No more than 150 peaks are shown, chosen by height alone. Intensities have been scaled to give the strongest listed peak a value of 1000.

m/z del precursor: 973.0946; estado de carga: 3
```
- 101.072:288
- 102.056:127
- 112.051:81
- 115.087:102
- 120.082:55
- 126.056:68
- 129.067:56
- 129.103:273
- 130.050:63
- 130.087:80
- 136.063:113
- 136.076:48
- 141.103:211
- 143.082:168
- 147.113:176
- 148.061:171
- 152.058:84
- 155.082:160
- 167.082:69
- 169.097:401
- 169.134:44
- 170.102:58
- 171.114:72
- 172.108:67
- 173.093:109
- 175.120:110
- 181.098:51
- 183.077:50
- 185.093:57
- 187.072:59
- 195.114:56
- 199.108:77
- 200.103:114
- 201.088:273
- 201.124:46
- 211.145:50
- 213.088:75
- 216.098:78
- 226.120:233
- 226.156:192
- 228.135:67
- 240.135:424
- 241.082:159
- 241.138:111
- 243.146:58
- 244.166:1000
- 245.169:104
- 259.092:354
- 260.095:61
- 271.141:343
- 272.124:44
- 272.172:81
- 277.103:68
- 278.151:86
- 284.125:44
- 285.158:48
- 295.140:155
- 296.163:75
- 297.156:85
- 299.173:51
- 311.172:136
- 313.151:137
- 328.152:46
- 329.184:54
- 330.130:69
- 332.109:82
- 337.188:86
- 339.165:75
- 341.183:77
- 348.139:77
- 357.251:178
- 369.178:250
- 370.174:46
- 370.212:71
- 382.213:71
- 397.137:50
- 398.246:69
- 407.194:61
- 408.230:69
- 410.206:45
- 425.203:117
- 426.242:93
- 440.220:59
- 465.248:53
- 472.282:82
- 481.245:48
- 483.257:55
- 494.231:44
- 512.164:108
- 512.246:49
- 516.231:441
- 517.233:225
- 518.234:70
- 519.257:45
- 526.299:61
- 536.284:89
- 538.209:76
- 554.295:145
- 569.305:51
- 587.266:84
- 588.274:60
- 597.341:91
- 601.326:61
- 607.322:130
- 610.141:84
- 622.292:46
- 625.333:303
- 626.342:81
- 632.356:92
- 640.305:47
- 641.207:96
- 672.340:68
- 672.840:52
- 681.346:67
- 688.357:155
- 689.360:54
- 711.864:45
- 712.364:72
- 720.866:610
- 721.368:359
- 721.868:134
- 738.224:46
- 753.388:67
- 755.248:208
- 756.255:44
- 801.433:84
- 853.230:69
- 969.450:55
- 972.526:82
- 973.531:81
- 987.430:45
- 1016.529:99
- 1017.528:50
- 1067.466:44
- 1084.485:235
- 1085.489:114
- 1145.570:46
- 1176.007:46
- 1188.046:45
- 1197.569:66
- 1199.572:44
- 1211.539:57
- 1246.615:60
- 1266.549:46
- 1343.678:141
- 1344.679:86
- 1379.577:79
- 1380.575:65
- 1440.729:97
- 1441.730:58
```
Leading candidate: PGASLGAAPDS[Phospho]DDENPPTESQLSEDLPK 0.99
PTMs: phosphorylation on S11
Monoisotopic mass: 2916.2550 Da
Error: +2.4 ppm
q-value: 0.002
Protein match: Importin subunit alpha (NCU01249, Q1K6K3)
Location: 58-85
Protein's organism: Neurospora crassa
Precursor neutral mass: 2916.262 Da
What each peak is:
- 244.166: y2
- 720.866: y13^2
- 240.135: int AAP
- 721.368: y13^2 13C
- 625.333: b8
- 101.072: imm Q
- 129.103: y1-H2O
- 226.120: b3
- 226.156: y2-H2O
- 357.251: y3
- 147.113: y1
- 155.082: b2
- 295.140: b4-H2O
- 688.357: y6
- 554.295: b7
- 1343.678: y12
- 313.151: b4
- 311.172: int SQL-H2O
- 721.868: y13^2 13C2
- 607.322: b8-H2O
- 102.056: imm E
- 425.203: int PPTE
- 200.103: int GAA
- 241.138: int AAP 13C
- 245.169: y2 13C
- 1016.529: y9
- 1440.729: y13
- 426.242: b5
- 597.341: a8
- 536.284: b7-H2O
- 1344.679: y12 13C
- 278.151: int PPT-H2O
- 297.156: int GAAP
- 801.433: y7
- 610.141: int PDS[Phospho]DD
- 332.109: int SED
- 472.282: y4
- 626.342: b8 13C
- 130.087: y1-NH3
- 1379.577: b15-H3PO4
- 216.098: int GAS
- 296.163: int PPT
- 712.364: y13-H2O^2 13C
- 408.230: b5-H2O
- 672.340: y12^2
- 1380.575: b15-H3PO4 13C
- 601.326: y5
- 526.299: a7
- 1246.615: y11
- 1441.730: y13 13C
- 483.257: b6
- 329.184: int SQL
- 689.360: y6 13C
- 465.248: y8^2
- 672.840: y12^2 13C
- 1017.528: y9 13C
- 285.158: a4
- 1145.570: y10
- 328.152: int PTE
- 711.864: y13-H2O^2
- 410.206: int NPPT
- 284.125: int APD

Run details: organism=Neurospora crassa. Experimental condition: strain: FGSC 2489; genotype: wild type; medium: Vogel's salts, pre-grown on 2% sucrose; treatment: D-glucose; dose: 2 mM; time: 2 minute; extract: IMAC phosphopeptide enrichment. The protease used was trypsin. Which instrument? Q Exactive.